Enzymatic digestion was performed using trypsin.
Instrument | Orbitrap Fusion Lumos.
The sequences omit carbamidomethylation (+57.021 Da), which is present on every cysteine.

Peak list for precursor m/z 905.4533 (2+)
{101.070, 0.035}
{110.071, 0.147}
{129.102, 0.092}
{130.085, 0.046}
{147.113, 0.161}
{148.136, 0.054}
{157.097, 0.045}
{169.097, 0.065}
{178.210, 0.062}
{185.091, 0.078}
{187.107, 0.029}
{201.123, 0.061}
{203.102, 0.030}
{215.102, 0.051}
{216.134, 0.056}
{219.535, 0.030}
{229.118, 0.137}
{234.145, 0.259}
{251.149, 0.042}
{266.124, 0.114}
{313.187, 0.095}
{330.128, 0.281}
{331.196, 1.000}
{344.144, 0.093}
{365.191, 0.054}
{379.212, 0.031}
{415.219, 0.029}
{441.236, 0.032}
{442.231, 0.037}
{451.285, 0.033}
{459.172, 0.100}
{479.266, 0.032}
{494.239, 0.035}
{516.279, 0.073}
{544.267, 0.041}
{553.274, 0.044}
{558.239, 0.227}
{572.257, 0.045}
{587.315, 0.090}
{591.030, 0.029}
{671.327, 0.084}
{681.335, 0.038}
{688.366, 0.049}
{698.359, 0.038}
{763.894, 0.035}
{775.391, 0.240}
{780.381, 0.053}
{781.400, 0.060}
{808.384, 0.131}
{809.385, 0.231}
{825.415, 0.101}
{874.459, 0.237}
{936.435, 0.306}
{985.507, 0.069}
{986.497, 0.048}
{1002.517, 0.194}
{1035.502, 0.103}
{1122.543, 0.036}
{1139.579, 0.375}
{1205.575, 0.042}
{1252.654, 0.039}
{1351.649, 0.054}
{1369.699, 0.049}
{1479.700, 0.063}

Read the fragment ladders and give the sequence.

Charge 2+ and m/z 905.4533 put the neutral mass of the precursor at 1808.892 Da.

y series, C-terminal end first, starting from the mass of water plus a proton (19.018):
y1 147.113: +128.095 = K
y2 234.145: +87.032 = S
y3 331.196: +97.051 = P
y5 516.279: +185.083 = maybe A + N, or G + Q; order not shown
y6 587.315: +71.036 = A
y7 688.366: +101.051 = T
y8 775.391: +87.025 = S
y9 874.459: +99.068 = V
y10 1002.517: +128.058 = Q
y11 1139.579: +137.062 = H
y12 1252.654: +113.075 = L/I
The last y ion falls 557.25 short of MH+, which corresponds to a gap, not read here

b ions: N-terminus first, starting mass one proton (1.007):
b2 215.102: +214.095 = maybe D + V; order not shown
b3 330.128: +115.026 = D
b5 558.239: +228.111 = maybe D + L/I, or E + V, or M + P; order not shown
b6 671.327: +113.088 = L/I
b7 808.384: +137.057 = H
b8 936.435: +128.051 = Q
b9 1035.502: +99.067 = V
b10 1122.543: +87.041 = S
b? 1351.649: +229.106 = maybe Q + T; order not shown
b? 1479.700: +128.051 = Q
Between the last b ion and the whole peptide (MH+ - H2O): 312.19 = perhaps R + R

Joining the ladders at b 1351.649 and y 516.279: 57.02 = G

That gives [214.095]D[228.111]LHQVSTAGQPSK; these steps do not settle the rest. L stands for leucine or isoleucine, which have the same mass.

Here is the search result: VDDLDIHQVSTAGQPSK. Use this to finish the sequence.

Gap 214.095 -> VD (214.095)
Gap 228.111 -> LD (228.111)
Whole peptide: calculated 1808.890 Da, measured 1808.892.

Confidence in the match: almost certain
Peak identities: Q immonium = 101.07 | H immonium = 110.07 | y1-H2O = 129.10 | y1-NH3 = 130.09 | y1 = 147.11 | int(PS-CO) = 157.10 | int(PS) = 185.09 | a2 = 187.11 | int(DL-CO) = 201.12 | b2 = 215.10 | y2-H2O = 216.13 | int(DL) = 229.12 | y2 = 234.15 | int(IH) = 251.15 | int(HQ) = 266.12 | y3-H2O = 313.19 | b3 = 330.13 | y3 = 331.20 | int(DDL) = 344.14 | int(HQV) = 365.19 | y4-NH3 = 442.23 | int(DDLD) = 459.17 | y5 = 516.28 | b5 = 558.24 | y6 = 587.32 | b6 = 671.33 | y7 = 688.37 | y8 = 775.39 | b15-NH3++ = 780.38 | b7 = 808.38 | y9 = 874.46 | b8 = 936.44 | y10-NH3 = 985.51 | y10 = 1002.52 | b9 = 1035.50 | b10 = 1122.54 | y11 = 1139.58 | b11-H2O = 1205.58 | y12 = 1252.65 | b13 = 1351.65 | b14 = 1479.70